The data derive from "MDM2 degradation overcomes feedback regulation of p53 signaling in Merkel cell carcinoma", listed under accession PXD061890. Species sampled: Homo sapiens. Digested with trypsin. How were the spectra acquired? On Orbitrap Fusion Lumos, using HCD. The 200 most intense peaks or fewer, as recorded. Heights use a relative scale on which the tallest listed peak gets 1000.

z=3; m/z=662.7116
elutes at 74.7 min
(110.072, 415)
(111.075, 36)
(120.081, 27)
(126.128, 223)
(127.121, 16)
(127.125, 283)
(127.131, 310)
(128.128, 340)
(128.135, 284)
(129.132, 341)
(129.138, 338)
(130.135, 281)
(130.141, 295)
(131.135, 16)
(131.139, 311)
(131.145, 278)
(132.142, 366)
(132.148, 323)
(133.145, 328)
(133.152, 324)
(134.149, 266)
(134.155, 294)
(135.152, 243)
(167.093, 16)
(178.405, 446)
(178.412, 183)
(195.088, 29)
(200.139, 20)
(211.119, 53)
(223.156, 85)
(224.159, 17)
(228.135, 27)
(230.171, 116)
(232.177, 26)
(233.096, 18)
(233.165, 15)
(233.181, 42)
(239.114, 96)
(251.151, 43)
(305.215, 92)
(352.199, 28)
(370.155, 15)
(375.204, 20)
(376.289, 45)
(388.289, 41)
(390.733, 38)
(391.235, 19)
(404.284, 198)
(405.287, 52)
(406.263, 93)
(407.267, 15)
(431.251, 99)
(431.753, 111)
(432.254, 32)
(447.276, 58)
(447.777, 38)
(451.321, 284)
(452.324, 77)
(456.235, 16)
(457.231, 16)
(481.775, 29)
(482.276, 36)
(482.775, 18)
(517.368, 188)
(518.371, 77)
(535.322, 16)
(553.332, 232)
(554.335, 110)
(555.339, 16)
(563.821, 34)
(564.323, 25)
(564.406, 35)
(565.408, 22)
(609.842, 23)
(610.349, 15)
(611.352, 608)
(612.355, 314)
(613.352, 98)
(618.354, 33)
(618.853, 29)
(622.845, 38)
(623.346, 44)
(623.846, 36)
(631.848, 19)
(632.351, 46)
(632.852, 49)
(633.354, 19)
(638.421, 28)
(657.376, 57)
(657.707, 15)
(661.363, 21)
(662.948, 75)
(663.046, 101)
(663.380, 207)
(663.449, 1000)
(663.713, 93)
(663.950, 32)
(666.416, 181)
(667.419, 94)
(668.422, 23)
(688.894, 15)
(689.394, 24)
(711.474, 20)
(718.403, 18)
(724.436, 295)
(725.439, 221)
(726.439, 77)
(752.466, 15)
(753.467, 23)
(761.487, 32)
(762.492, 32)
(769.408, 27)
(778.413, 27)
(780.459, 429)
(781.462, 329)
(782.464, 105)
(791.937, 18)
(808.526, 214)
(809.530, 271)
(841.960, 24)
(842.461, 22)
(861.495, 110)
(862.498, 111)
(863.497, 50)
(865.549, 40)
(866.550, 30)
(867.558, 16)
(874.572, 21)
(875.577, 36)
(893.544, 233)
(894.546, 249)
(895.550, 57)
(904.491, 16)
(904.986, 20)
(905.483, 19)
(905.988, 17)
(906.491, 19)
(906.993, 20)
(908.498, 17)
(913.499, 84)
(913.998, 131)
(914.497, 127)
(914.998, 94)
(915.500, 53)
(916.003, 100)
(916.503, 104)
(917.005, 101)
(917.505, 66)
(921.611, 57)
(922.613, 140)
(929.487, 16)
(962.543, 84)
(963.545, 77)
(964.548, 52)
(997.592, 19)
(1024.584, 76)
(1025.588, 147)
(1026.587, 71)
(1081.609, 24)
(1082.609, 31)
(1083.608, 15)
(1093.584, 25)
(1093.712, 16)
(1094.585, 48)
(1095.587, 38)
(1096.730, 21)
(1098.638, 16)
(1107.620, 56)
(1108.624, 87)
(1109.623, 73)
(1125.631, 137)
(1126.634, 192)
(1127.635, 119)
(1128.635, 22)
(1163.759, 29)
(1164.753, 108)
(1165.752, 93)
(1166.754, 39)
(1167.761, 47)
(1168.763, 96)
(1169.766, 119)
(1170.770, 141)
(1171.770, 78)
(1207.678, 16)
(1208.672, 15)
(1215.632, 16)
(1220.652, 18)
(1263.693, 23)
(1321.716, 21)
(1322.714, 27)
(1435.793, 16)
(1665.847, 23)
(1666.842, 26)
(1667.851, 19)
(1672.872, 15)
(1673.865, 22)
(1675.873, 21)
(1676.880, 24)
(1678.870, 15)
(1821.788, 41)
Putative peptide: [TMTpro]-TFINLMTHIC[Carbamidomethyl]K[TMTpro] (0.99)
Calculated mass: 1985.1088 Da
Backbone bonds with an ion: 10 of 10
Protein match: V-type proton ATPase subunit H (ATP6V1H, Q9UI12)
Neutral mass: 1985.113 Da
Order taken from the database: none
Peaks accounted for:
- 110.07: imm(H)
- 111.08: imm(H) 13C
- 120.08: imm(F)
- 126.13: tag reporter
- 127.12: tag reporter
- 127.13: tag reporter
- 127.13: tag reporter
- 128.13: tag reporter
- 128.14: tag reporter
- 129.13: tag reporter
- 129.14: tag reporter
- 130.14: tag reporter
- 130.14: tag reporter
- 131.14: tag reporter
- 131.14: tag reporter
- 131.15: tag reporter
- 132.14: tag reporter
- 132.15: tag reporter
- 133.15: tag reporter
- 133.15: tag reporter
- 134.15: tag reporter
- 134.16: tag reporter
- 135.15: tag reporter
- 200.14: IN-CO internal
- 211.12: TH-CO internal
- 223.16: HI-CO internal
- 224.16: HI-CO internal 13C
- 228.14: IN internal
- 233.10: MT internal
- 239.11: TH internal
- 251.15: HI internal
- 305.22: intact tag
- 352.20: THI internal
- 370.16: MTH internal
- 375.20: FIN internal
- 406.26: b1
- 407.27: b1 13C
- 431.25: y4++
- 451.32: y1
- 452.32: y1 13C
- 481.78: y5++
- 535.32: b2-H2O
- 553.33: b2
- 554.34: b2 13C
- 555.34: b2 13C2
- 611.35: y2
- 612.36: y2 13C
- 622.85: b8-H2O++
- 623.35: b8-H2O++ 13C
- 623.85: b8-H2O++ 13C2
- 631.85: b8++
- 638.42: a3
- 666.42: b3
- 667.42: b3 13C
- 668.42: b3 13C2
- 724.44: y3
- 725.44: y3 13C
- 726.44: y3 13C2
- 752.47: a4
- 780.46: b4
- 781.46: b4 13C
- 782.46: b4 13C2
- 861.50: y4
- 862.50: y4 13C
- 863.50: y4 13C2
- 865.55: a5
- 866.55: a5 13C
- 867.56: a5 13C2
- 893.54: b5
- 894.55: b5 13C
- 895.55: b5 13C2
- 962.54: y5
- 963.55: y5 13C
- 964.55: y5 13C2
- 1024.58: b6
- 1093.58: y6
- 1107.62: b7-H2O
- 1125.63: b7
- 1126.63: b7 13C
- 1127.64: b7 13C2
- 1128.64: b7 13C3